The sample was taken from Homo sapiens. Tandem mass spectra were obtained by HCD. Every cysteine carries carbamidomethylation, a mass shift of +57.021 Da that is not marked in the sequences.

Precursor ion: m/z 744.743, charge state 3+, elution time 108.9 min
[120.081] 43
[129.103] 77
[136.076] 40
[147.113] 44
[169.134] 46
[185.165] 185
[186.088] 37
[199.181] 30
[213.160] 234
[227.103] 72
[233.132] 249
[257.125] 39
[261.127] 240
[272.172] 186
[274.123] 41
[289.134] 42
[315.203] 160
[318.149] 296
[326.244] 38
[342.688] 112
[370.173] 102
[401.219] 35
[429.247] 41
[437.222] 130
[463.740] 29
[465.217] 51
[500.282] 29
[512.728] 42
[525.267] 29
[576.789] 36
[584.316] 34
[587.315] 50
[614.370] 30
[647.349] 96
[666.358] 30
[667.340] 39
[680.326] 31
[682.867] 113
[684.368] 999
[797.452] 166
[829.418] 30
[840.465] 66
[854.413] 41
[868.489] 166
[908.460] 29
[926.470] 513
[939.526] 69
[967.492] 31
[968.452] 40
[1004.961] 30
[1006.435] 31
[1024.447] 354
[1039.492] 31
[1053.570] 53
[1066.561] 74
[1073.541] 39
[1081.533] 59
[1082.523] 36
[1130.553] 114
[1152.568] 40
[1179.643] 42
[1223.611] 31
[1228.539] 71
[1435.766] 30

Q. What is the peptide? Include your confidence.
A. VLLCKPEPELNAAIPSANPAK (firm, 99%)

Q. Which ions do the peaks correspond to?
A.
ion	m/z
y1-H2O	129.10
y1	147.11
a2	185.17
internal NA	186.09
b2	213.16
internal PE	227.10
internal NAA	257.13
internal LC	274.12
internal CK	289.13
y3	315.20
b3	326.24
y7(2+)	342.69
internal PSAN	370.17
y4	429.25
y5	500.28
b9-NH3(2+)	525.27
y6	587.32
b5	614.37
b11(2+)	647.35
y7-H2O	666.36
y7-NH3	667.34
internal PEPELN	680.33
b12(2+)	682.87
y7	684.37
y8	797.45
b7	840.47
y9	868.49
y10	939.53
y11	1053.57
b9	1066.56
b10	1179.64
b13	1435.77

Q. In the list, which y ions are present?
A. y1, y3, y4, y5, y6, y7, y8, y9, y10 and y11.

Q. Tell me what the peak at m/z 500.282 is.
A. The peak at m/z 500.282 is the ion y5, which here means the last 5 residues (ANPAK), charge 1+.